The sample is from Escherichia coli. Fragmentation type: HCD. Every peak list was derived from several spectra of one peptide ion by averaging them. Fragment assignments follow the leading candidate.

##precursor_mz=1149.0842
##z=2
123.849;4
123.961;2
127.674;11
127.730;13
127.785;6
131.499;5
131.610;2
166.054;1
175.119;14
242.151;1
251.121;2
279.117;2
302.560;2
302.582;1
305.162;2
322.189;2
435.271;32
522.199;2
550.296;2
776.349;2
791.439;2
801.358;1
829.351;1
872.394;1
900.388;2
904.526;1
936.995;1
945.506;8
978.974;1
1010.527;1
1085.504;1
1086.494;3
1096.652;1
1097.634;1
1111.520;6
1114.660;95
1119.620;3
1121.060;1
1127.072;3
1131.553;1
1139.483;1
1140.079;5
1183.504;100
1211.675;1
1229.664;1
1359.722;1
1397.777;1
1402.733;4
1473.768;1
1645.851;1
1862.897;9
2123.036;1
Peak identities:
175.119 → y1
242.151 → GLA internal
251.121 → a2
279.117 → b2
305.162 → y2-NH3
322.189 → y2
435.271 → y3
550.296 → y4
791.439 → y7
801.358 → a7
829.351 → b7
872.394 → a8
900.388 → b8
904.526 → y8
1096.652 → y10-H2O
1097.634 → y10-NH3
1114.660 → y10
1140.079 → p-H2O++
1183.504 → b11
1211.675 → y11-H2O
1397.777 → y13
1862.897 → b18
2123.036 → b20
Call: MFENITAAPADPILGLADLFR with a sodium ion in place of a proton (+21.982 Da); the site is not settled
How sure: very strong
Source protein: Aspartate aminotransferase (aspC, P00509)